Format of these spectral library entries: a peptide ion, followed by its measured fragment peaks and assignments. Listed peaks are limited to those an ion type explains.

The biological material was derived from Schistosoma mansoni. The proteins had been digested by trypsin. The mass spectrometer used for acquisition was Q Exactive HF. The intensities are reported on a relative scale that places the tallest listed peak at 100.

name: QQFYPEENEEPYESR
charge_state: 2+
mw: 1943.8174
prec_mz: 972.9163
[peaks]
136.075 ... 7 Y immonium,
175.118 ... 2 y1,
199.107 ... 2 int. PE-28,
227.102 ... 3 int. PE,
239.113 ... 10 b2-18,
240.097 ... 14 b2-17,
257.124 ... 9 b2,
262.150 ... 9 y2,
356.144 ... 2 int. PEE,
386.181 ... 7 b3-18,
387.165 ... 16 b3-17,
404.192 ... 8 b3,
549.244 ... 6 b4-18,
599.228 ... 2 int. PEENE,
634.282 ... 2 y5-17,
651.308 ... 27 y5,
728.276 ... 2 int. PEENEE,
780.346 ... 7 y6,
909.393 ... 2 y7,
1023.435 ... 11 y8,
1152.479 ... 11 y9,
1281.518 ... 7 y10,
1360.565 ... 3 y11-18,
1361.550 ... 4 y11-17,
1378.572 ... 100 y11,
1541.631 ... 16 y12,
1688.706 ... 17 y13
Chance of being right: 99%

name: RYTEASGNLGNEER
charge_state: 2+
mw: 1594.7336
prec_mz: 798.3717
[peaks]
157.108 ... 2 y1-18,
158.092 ... 2 y1-17,
175.118 ... 13 y1,
304.161 ... 9 y2,
533.233 ... 1 b4-17,
550.261 ... 4 b4,
587.243 ... 1 y5-17,
879.395 ... 5 b8,
975.452 ... 2 y9,
992.478 ... 3 b9,
1046.487 ... 9 y10,
1049.494 ... 3 b10,
1264.598 ... 2 a12,
1276.568 ... 6 y12,
1292.591 ... 14 b12,
1421.625 ... 9 b13,
1439.638 ... 10 y13,
1595.733 ... 100 precursor
Chance of being right: 99%

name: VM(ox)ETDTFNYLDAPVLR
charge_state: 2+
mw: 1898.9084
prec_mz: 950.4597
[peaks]
175.119 ... 13 y1,
183.113 ... 4 b2-64,
247.111 ... 18 b2,
259.074 ... 2 int. M(ox)E-18,
277.085 ... 12 int. M(ox)E,
312.155 ... 4 b3-64,
376.152 ... 11 b3,
484.323 ... 34 y4,
555.360 ... 100 y5,
670.387 ... 19 y6,
783.470 ... 27 y7,
946.533 ... 27 y8,
1060.575 ... 51 y9,
1207.646 ... 40 y10,
1308.690 ... 33 y11,
1423.711 ... 28 y12,
1524.768 ... 23 y13,
1635.802 ... 7 y14-18,
1653.811 ... 22 y14
Chance of being right: 99%

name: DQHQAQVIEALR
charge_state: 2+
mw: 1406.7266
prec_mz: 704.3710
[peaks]
101.071 ... 24 Q immonium,
110.071 ... 43 H immonium,
175.118 ... 36 y1,
288.202 ... 9 y2,
363.141 ... 9 b3-18,
381.151 ... 11 b3,
509.211 ... 10 b4,
601.367 ... 10 y5,
700.436 ... 18 y6,
828.490 ... 25 y7,
899.529 ... 100 y8,
1027.592 ... 79 y9,
1164.645 ... 12 y10
Chance of being right: 99%

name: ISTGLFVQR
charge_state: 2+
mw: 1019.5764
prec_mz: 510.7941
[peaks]
72.081 ... 3 V immonium,
74.061 ... 5 T immonium,
84.045 ... 4 Q-17 immonium,
86.097 ... 100 L/I immonium,
120.081 ... 15 F immonium,
173.128 ... 34 a2,
175.118 ... 10 y1,
183.112 ... 2 b2-18,
201.123 ... 14 b2,
286.150 ... 5 y2-17,
303.177 ... 6 y2,
402.246 ... 11 y3,
549.313 ... 48 y4,
662.398 ... 12 y5,
719.419 ... 34 y6,
820.466 ... 55 y7,
907.497 ... 51 y8
Chance of being right: 99%